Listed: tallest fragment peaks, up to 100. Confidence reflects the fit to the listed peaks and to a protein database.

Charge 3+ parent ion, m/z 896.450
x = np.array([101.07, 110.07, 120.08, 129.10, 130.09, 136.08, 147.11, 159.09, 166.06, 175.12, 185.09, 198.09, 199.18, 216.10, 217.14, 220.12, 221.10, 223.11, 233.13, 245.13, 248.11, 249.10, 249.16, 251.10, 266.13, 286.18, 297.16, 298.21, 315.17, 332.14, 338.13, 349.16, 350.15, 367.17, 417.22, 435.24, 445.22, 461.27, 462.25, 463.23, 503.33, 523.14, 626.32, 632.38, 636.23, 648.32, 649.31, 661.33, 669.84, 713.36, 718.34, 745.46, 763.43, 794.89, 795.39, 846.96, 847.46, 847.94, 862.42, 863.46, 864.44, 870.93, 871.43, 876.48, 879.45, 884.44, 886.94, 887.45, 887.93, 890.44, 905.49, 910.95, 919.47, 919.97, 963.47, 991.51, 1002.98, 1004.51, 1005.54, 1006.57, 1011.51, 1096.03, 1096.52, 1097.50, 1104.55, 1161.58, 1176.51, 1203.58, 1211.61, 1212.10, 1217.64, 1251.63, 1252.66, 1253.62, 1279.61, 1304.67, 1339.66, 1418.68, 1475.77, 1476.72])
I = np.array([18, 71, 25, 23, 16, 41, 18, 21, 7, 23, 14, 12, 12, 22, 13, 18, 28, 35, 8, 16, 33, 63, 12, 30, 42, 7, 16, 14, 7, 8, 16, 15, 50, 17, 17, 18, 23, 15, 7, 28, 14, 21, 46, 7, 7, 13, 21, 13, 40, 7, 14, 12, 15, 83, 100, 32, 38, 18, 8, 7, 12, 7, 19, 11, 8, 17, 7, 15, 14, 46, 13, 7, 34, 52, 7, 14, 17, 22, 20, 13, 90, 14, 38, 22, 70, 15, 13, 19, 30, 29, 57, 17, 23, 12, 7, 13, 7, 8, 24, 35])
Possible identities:
1. QHTIWPSPHQGNSPDLEVYNVIR, confident, 99%
Chemical formula: C120H179N35O36 | Calculated monoisotopic mass: 2686.3252 Da | Intensity explained: 41% | Bonds covered: 11 of 22
Assignments:
101.07	a1
110.07	imm(H)
136.08	imm(Y)
159.09	imm(W)
175.12	y1
248.11	b2-H2O
249.10	b2-NH3
266.13	b2
349.16	b3-H2O
350.15	b3-NH3
367.17	b3
462.25	b4-H2O
463.23	b4-NH3
648.32	b5-H2O
649.31	b5-NH3
763.43	y6
862.42	y15-NH3(2+)
870.93	y15(2+)
890.44	p-H2O(3+)
910.95	y16-NH3(2+)
919.47	y16(2+)
919.97	y16(2+) isotope
1002.98	y18-NH3(2+)
1011.51	y18(2+)
1096.03	y19-NH3(2+)
1104.55	y19(2+)
1211.61	y21(2+)
1217.64	y10
1304.67	y11
1475.77	y13

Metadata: The origin of the sample is Homo sapiens. Sample conditions: material: cells; extract: HLA class I bound peptides (immunoprecipitation); fraction: SCX fraction 3. Fragmentation technique: HCD.